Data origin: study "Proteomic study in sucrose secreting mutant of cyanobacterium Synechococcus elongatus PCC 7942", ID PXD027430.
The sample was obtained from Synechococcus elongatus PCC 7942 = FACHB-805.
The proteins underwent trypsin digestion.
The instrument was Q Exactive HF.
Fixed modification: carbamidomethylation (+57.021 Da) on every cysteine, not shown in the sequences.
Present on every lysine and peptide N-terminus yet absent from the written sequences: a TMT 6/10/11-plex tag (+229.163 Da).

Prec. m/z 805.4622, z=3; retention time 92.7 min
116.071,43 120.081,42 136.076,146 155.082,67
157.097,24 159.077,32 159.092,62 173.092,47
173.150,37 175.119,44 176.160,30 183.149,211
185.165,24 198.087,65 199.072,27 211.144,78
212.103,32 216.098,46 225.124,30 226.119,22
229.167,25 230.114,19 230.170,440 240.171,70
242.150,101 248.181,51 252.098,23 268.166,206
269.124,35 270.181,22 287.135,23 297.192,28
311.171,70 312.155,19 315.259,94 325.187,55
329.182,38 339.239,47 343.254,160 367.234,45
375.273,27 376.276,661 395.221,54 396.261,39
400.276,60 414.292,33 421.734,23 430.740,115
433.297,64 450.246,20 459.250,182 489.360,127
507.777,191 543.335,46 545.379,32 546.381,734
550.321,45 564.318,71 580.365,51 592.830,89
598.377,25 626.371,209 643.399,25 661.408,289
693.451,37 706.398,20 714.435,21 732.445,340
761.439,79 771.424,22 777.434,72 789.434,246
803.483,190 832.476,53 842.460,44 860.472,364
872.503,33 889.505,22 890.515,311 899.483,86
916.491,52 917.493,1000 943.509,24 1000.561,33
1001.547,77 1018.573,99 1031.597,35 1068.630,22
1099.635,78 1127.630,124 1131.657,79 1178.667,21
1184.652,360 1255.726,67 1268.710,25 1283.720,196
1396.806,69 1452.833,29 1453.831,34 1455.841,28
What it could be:
#1 IGPEYAGPLGVLQSAADGLK, 99%
Mass error: +1.0 ppm
Matched intensity: 79%
Bonds covered: 17 of 19
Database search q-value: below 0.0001
Protein: NAD(P)H-quinone oxidoreductase subunit 1 (ndhA, Q31NJ6)
Protein positions: 63-82
Protein's organism: Synechococcus elongatus
Order taken from the database: P3-E4, P8-L9
Peak assignments: {"376.276": "y1", "489.360": "y2", "546.381": "y3", "661.408": "y4", "732.445": "y5", "803.483": "y6", "890.515": "y7", "1018.573": "y8", "1131.657": "y9", "343.254": "b1", "400.276": "b2", "626.371": "b4", "789.434": "b5", "860.472": "b6", "917.493": "b7", "1127.630": "b9", "1184.652": "b10", "1283.720": "b11", "1396.806": "b12", "643.399": "y4-18", "714.435": "y5-18", "872.503": "y7-18", "1000.561": "y8-18", "1001.547": "y8-17", "771.424": "b5-18", "842.460": "b6-18", "899.483": "b7-18", "315.259": "a1", "598.377": "a4", "761.439": "a5", "832.476": "a6", "1099.635": "a9", "1255.726": "a11", "155.082": "GP internal", "157.097": "GV internal", "159.077": "SA internal", "183.149": "PL-28 internal", "198.087": "QS-18 internal", "211.144": "PL internal", "212.103": "SAA-18 internal", "216.098": "QS internal", "226.119": "AGP internal", "230.114": "SAA internal", "242.150": "LQ internal", "268.166": "GPL internal", "269.124": "QSA-18 internal", "270.181": "LGV internal", "287.135": "QSA internal", "311.171": "LQS-18 internal", "325.187": "GPLG internal", "329.182": "LQS internal", "367.234": "PLGV internal", "136.076": "Imm-Y", "230.170": "intact tag"}
Likely also present: IAEFDILFGK [z=2] - b2 414.292, y2 433.297, b3 543.335, y3 580.365, y4 693.451, b7 1031.597, y7 1068.630, b8 1178.667, y9 1268.710